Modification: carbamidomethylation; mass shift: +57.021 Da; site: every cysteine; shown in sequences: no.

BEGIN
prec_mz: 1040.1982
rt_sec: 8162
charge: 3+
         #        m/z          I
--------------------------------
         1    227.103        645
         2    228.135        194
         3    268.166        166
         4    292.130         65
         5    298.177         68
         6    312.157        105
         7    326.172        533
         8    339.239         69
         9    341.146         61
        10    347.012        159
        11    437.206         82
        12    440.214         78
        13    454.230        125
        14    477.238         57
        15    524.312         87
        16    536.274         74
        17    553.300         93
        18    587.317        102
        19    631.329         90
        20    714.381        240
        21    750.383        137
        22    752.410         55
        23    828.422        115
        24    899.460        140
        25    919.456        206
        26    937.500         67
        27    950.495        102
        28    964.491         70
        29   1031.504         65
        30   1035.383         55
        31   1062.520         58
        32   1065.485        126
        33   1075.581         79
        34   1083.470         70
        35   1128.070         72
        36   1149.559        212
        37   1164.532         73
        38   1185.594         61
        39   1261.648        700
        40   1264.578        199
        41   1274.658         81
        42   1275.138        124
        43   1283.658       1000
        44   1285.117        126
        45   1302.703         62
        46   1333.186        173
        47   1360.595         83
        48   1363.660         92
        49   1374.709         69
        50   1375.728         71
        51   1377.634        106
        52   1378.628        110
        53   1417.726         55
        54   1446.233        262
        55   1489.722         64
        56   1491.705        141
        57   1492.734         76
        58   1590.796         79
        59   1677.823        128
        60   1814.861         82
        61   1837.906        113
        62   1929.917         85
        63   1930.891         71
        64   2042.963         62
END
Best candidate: INPEVPVDLVIDHSVQVDSYANPEALER
Certainty: 99%
Mods: none; Molecular formula: C137H216N36O47; Calculated mass: 3117.5619 Da; Residues whose order the peaks leave open: I1-N2, P3-E4, P6-V7, L9-V10, P23-R28
Peak assignments: 1283.658 y23^2, 227.103 int PE, 326.172 int PEV, 1446.233 y26^2, 714.381 y6, 1149.559 y10, 1264.578 y11, 228.135 b2, 1333.186 y24^2, 1491.705 y13, 899.460 y8, 1677.823 y15, 454.230 b4, 1275.138 y23-NH3^2, 828.422 y7, 312.157 int PVD, 553.300 b5, 1363.660 y12, 524.312 int PVDLV, 1929.917 y17, 1814.861 y16, 437.206 b4-NH3, 1274.658 y23-H2O^2, 1590.796 y14, 440.214 int NPEV, 536.274 b5-NH3, 1128.070 y20^2, 964.491 y26^3, 2042.963 y18, 1185.594 y21^2, 341.146 int NPE, 1062.520 y9
Apparently also in the isolation window: GYALAEQNNTSDLPIGVIPVDSLYSPVER (3+, m/z 1039.87): 292.130 b3, 587.317 y5, 750.383 y6, 950.495 y8, 1261.648 y11, 1377.634 b13

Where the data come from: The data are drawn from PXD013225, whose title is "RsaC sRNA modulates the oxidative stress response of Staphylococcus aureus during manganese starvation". Taxon: Staphylococcus aureus. Experimental condition: material: cytoplasmic proteins; method: label-free nanoLC-MS/MS. The proteins were cleaved with trypsin.